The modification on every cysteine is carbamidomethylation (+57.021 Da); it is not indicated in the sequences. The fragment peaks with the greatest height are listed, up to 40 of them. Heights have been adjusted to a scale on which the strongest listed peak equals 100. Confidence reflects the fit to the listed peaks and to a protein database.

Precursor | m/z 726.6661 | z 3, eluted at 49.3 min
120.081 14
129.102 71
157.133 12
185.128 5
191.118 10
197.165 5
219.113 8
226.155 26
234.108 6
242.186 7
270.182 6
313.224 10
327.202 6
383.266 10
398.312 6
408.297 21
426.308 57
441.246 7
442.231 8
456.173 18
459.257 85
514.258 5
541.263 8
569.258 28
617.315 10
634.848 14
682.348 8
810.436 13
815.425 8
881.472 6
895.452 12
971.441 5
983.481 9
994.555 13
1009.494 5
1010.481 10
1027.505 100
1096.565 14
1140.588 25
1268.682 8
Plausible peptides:
- FAEDKDVCKNYQEAKDAF - weak, 50%
What each peak is:
120.081	imm(F)
191.118	a2
219.113	b2
971.441	y8

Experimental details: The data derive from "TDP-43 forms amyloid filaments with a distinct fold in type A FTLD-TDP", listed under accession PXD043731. The sample derives from Homo sapiens. Enzyme used for proteolysis: chymotrypsin. How were the spectra acquired? On Orbitrap Eclipse, using HCD.